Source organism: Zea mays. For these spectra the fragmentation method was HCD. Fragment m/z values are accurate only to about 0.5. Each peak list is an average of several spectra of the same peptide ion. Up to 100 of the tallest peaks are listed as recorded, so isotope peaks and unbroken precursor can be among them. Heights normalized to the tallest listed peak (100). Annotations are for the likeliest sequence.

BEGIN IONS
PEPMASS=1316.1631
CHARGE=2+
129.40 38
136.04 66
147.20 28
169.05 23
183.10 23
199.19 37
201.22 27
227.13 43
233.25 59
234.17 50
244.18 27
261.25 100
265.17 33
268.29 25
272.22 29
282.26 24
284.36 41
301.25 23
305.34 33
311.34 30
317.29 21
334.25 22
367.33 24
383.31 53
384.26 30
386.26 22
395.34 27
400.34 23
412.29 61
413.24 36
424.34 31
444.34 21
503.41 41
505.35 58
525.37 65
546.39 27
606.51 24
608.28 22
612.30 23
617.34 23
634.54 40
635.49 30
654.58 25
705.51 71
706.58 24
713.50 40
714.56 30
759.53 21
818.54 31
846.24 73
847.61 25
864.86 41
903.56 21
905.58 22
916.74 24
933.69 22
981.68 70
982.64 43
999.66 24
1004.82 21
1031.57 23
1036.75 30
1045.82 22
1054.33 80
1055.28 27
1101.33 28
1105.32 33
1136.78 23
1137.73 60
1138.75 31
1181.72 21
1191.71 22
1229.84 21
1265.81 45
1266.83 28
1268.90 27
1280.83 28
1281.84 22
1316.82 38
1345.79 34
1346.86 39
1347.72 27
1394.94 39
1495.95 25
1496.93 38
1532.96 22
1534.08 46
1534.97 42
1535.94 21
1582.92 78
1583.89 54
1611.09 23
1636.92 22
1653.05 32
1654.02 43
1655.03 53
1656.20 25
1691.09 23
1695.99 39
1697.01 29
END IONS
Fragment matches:
y(1) 147.20
y(3) 305.34
y(5) 505.35
y(6) 634.54
y(7) 705.51
y(8) 818.54
y(9) 981.68
y(11) 1137.73
y(12) 1265.81
y(13) 1394.94
y(14) 1495.95
y(15) 1582.92
y(16) 1695.99
y(20)++ 1054.33
b(2) 261.25
b(3) 424.34
b(4) 525.37
b(10) 1136.78
y(4)-H2O 386.26
y(6)-NH3 617.34
b(9)-H2O 1031.57
a(2) 233.25
Y immonium 136.04
y(7) isotope 706.58
y(9) isotope 982.64
y(11) isotope 1138.75
y(12) isotope 1266.83
y(15) isotope 1583.89
y(16) isotope 1697.01
Possible peptides: {"IFYTPEGQLSTEQGVYIAETVASK": 0.99}
PTMs: none | Bonds covered: 16 of 23 | Order not shown by the fragments: I1-F2, P5-Q8, G14-V15, T20-V21, A22-S23